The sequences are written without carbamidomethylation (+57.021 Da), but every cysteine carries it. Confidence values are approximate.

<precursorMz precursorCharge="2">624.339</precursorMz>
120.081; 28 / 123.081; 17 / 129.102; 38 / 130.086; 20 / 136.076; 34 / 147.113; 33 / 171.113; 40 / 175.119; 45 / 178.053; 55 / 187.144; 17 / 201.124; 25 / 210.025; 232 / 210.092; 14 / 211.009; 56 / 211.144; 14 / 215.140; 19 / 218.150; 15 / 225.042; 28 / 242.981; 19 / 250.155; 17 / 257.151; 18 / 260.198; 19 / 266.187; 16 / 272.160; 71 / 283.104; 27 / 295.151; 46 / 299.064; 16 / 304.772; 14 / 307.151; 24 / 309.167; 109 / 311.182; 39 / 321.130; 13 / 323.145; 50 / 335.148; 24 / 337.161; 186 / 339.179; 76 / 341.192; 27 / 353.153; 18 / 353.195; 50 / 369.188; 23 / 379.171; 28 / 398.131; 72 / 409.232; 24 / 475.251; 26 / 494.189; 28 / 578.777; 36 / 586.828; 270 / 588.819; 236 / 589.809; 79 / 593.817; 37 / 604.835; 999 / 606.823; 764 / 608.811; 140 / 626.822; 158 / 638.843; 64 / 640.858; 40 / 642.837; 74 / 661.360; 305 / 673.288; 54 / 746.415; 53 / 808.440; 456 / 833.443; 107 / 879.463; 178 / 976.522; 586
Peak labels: 120.081 = imm F, 171.113 = b2, 175.119 = y1, 272.160 = b3, 588.819 = y11^2+, 661.360 = y6, 808.440 = y7, 879.463 = y8, 976.522 = y9
Interpretation: AVTPAFSTANLR
Conf.: 0.98
PTMs: none
Molecular formula: C55H90N16O17
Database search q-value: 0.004
Taxon: Chlamydomonas reinhardtii

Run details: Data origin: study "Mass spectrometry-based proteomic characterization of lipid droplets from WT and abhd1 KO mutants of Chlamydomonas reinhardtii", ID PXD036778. The sample was sourced from Chlamydomonas reinhardtii. Proteolytic enzyme: trypsin. Spectra were acquired on Q Exactive HF.